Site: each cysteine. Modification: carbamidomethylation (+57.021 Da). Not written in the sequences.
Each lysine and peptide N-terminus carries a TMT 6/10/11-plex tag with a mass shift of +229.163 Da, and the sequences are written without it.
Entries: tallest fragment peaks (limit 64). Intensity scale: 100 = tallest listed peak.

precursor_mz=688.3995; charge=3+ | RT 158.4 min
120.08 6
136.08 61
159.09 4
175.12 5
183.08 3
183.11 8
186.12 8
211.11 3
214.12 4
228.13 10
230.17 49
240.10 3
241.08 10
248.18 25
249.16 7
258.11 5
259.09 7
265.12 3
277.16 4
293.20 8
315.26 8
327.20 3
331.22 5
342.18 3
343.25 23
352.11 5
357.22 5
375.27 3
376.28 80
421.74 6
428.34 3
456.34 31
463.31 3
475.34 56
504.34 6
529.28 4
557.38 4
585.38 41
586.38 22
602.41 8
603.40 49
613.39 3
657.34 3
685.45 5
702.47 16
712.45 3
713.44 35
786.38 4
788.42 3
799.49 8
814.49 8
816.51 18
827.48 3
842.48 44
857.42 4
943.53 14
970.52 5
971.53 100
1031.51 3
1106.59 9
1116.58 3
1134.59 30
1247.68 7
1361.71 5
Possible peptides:
1. LIEQEEYLNVQVK - 0.99
Modified residues: only the fixed ones | Chemical formula: C88[13C]8H157N19[15N]2O28 | Error: +2.5 ppm | Bonds covered: 12 of 12 | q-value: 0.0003 | Protein match: Structural maintenance of chromosomes protein 4 (SMC4, Q9NTJ3) | Location: 828-840 | Organism: Homo sapiens
Fragment matches: 376.28 -> y1, 475.34 -> y2, 603.40 -> y3, 702.47 -> y4, 816.51 -> y5, 343.25 -> b1, 456.34 -> b2, 585.38 -> b3, 713.44 -> b4, 842.48 -> b5, 971.53 -> b6, 1134.59 -> b7, 1247.68 -> b8, 1361.71 -> b9, 586.38 -> y3-NH3, 685.45 -> y4-NH3, 799.49 -> y5-NH3, 1116.58 -> b7-H2O, 315.26 -> a1, 428.34 -> a2, 557.38 -> a3, 814.49 -> a5, 943.53 -> a6, 1106.59 -> a7, 186.12 -> int NV-CO, 214.12 -> int NV, 228.13 -> int LN, 240.10 -> int EQ-H2O, 241.08 -> int EE-H2O, 249.16 -> int YL-CO, 258.11 -> int EQ, 259.09 -> int EE, 277.16 -> int YL, 327.20 -> int LNV, 342.18 -> int NVQ, 136.08 -> Y immonium, 230.17 -> tag ion

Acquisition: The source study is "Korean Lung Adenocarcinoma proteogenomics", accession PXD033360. Sample origin: Homo sapiens. Sample conditions: material: lung tissue; clinical group: never-smoker lung adenocarcinoma without EGFR or ALK alteration; extract: tryptic peptides, high-pH reversed-phase fraction, global proteome; fraction: 14. Proteolysis: trypsin. Recorded with HCD fragmentation (instrument: Q Exactive).